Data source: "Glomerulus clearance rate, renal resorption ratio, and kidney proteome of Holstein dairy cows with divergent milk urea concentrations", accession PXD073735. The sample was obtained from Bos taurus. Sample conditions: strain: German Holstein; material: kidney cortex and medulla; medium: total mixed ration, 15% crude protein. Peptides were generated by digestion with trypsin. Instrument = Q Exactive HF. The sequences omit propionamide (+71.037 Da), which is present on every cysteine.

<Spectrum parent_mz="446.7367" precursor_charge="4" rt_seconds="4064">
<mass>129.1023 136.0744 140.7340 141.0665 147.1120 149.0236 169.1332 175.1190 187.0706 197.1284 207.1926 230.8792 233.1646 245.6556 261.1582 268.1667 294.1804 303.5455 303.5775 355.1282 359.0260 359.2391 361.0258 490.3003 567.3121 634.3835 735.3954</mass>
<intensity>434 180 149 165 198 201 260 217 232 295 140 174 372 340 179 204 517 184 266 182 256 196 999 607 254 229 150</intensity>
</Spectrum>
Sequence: ADPLGLQAEQDGVPVFK
Assignment confidence: highly likely
Formula: C80H126N20O26; Theoretical neutral mass: 1782.9152 Da; Share of listed intensity explained: 41%; Cleavages seen: 6 of 16; Species: Bos taurus; Measured neutral mass: 1782.918 Da
Marked peaks: y1-H2O at 129.1023, y1 at 147.1120, b2 at 187.0706, y3²⁺ at 197.1284, y4²⁺ at 245.6556, internal-PLG at 268.1667, y2 at 294.1804, y4 at 490.3003, b6 at 567.3121